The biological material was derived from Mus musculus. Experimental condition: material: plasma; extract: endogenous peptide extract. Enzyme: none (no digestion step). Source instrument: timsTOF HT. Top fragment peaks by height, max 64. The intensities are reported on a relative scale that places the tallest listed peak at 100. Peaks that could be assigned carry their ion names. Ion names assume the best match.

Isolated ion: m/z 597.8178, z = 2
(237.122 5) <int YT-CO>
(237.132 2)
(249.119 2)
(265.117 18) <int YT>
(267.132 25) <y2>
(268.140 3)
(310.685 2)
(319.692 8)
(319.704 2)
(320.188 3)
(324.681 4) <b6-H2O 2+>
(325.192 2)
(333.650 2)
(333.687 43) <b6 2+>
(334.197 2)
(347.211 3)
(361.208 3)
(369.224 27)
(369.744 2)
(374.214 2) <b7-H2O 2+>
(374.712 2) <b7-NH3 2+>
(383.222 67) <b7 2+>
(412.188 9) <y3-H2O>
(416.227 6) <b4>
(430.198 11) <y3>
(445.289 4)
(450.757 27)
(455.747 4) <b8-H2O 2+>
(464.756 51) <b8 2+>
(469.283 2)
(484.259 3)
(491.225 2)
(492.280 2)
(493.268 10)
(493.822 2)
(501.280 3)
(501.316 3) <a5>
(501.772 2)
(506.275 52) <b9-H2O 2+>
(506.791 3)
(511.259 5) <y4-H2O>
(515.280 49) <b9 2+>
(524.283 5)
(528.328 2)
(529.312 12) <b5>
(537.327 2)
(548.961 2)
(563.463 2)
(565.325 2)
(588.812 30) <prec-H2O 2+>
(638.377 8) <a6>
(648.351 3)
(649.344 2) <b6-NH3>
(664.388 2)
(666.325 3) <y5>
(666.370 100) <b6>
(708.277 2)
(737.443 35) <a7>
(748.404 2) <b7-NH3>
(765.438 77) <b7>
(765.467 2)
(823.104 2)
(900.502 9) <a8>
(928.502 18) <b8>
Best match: TGTRIHVYTF - near certain
Chemical formula: C55H83N15O15 | Calculated mass: 1193.6193 Da | Intensity explained: 82% | Backbone bonds with an ion: 6 of 9 | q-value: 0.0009 | Protein: Ectonucleoside triphosphate diphosphohydrolase 5 (Entpd5, Q9WUZ9) | Taxon: Mus musculus | Order not shown by the fragments: T1-R4